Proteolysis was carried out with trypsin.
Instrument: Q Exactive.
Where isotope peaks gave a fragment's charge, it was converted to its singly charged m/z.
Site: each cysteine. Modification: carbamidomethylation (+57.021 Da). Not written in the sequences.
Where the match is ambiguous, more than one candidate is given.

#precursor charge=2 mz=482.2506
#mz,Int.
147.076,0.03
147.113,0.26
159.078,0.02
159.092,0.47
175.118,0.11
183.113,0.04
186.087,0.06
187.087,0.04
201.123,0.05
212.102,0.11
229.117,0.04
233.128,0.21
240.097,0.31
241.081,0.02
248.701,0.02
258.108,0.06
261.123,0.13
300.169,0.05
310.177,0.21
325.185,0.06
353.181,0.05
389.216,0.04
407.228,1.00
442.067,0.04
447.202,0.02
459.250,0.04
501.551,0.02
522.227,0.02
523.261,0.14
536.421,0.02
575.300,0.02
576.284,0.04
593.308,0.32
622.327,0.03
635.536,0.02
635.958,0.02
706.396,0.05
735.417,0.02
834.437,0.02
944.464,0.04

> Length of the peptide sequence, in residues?
Peptide length = 7 residues.

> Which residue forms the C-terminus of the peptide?
Lysine, symbol K.

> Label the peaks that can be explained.
- 147.113: y1
- 310.177: y2
- 407.228: y3
- 593.308: y4
- 706.396: y5
- 258.108: b2
- 389.216: y3-H2O
- 575.300: y4-H2O
- 576.284: y4-NH3
- 240.097: b2-H2O
- 241.081: b2-NH3
- 353.181: b3-H2O
- 233.128: internal PY-CO
- 261.123: internal PY
- 300.169: internal IW
- 447.202: internal WPY
- 159.092: Imm-W

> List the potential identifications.
EQIWPYK
How sure: confident, 99%

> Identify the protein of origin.
Inositol hexakisphosphate and diphosphoinositol-pentakisphosphate kinase (F46F11.1, P91309), residues 10 to 16.